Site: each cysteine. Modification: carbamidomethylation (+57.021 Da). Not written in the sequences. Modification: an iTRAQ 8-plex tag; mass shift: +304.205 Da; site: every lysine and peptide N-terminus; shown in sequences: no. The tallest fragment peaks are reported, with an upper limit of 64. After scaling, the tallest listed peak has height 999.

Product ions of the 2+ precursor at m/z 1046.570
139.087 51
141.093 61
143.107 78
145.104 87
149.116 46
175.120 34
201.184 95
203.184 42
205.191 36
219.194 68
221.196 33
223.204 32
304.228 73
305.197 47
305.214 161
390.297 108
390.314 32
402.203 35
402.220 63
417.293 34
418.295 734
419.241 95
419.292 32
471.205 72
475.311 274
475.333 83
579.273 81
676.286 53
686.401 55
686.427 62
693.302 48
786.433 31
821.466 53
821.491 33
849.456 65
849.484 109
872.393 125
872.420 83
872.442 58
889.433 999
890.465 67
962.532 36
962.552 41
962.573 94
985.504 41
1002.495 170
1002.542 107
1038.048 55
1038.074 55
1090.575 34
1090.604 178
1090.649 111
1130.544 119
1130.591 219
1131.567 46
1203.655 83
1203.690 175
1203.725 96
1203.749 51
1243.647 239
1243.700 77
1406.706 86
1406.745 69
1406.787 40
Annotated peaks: 175.12 y1, 419.24 y3, 579.27 y4, 693.30 y5, 889.43 y7, 1002.50 y8, 1130.59 y9, 1243.65 y10, 1406.71 y11, 418.30 b1, 475.31 b2, 686.40 b4, 849.48 b5, 962.55 b6, 1090.60 b7, 1203.69 b8, 402.22 y3-NH3, 676.29 y5-NH3, 872.42 y7-NH3, 985.50 y8-NH3, 390.30 a1, 1038.05 precursor-NH3(2+)
Top candidate: LGPNYLQIPVNCPFR [high]
Intensity explained: 59%
Cleavages seen: 11 of 14
Observed mass: 2091.125 Da
Order taken from the database: P3-N4, P9-V10, P13-F14

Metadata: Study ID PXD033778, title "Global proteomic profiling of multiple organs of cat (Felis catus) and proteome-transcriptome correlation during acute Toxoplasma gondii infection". The sample comes from Felis catus. Recorded for this sample: time: 7 days post-infection. Proteins were proteolysed with trypsin. Instrument = TripleTOF 5600.